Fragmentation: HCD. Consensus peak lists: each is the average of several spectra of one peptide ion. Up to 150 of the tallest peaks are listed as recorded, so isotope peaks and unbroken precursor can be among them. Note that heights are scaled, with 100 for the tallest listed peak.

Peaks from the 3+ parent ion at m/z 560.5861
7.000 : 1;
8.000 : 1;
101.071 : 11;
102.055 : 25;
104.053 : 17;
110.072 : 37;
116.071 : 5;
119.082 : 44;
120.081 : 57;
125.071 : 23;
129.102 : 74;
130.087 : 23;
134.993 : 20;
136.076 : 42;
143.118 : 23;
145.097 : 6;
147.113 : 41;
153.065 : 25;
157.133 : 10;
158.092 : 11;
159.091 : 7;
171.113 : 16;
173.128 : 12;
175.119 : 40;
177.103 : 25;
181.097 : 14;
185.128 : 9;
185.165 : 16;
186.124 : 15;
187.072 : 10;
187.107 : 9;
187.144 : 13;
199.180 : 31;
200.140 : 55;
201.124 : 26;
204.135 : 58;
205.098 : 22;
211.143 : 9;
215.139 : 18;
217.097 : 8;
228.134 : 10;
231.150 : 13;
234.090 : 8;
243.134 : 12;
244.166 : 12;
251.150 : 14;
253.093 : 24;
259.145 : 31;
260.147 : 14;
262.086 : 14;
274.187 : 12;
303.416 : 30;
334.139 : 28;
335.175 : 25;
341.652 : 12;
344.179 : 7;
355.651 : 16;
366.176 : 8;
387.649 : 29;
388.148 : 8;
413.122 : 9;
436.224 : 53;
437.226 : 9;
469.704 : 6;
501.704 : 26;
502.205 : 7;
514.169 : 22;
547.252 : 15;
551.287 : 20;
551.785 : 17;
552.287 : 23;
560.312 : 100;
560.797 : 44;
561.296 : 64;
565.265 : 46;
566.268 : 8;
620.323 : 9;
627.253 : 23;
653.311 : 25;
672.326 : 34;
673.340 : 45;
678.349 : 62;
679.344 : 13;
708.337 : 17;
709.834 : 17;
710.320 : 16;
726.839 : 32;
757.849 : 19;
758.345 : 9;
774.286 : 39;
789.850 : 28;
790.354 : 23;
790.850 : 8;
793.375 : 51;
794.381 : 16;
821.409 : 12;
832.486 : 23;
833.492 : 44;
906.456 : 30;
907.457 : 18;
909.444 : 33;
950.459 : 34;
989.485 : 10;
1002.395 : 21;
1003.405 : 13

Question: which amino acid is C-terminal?
Lysine, symbol K.

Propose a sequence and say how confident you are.
TC(+57.02)DHLM(+15.99)IDLETMGK (confidence 0.99)

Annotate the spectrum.
y1 (147.113), y2 (204.135), y3 (335.175), y4 (436.224), y5 (565.265), y6 (678.349), y7 (793.375), y8 (906.456), y12(2+) (709.834), y13(2+) (789.850), b2 (262.086), b4 (514.169), b5 (627.253), b6 (774.286), b6(2+) (387.649), b8 (1002.395), b8(2+) (501.704), y1-H2O (129.102), y1-NH3 (130.087), y2-H2O (186.124), y2-NH3 (187.107), y5-H2O (547.252), y9-CH4SO (989.485), y13-CH4SO(2+) (757.849), a2 (234.090), int LET (344.179), int DHL (366.176), int C(+57.02)DH (413.122), immonium E (102.055), immonium M (104.053), immonium H (110.072), b6(2+)+i (388.148), y4+i (437.226), b8(2+)+i (502.205), y5+i (566.268), y6+i (679.344), y13-CH4SO(2+)+i (758.345), y13(2+)+i (790.354), y13(2+)+2i (790.850), y7+i (794.381), y8+i (907.457), b8+i (1003.405)

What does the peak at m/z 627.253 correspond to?
m/z 627.253 represents b5, namely the first 5 residues (TCDHL), charge 1+.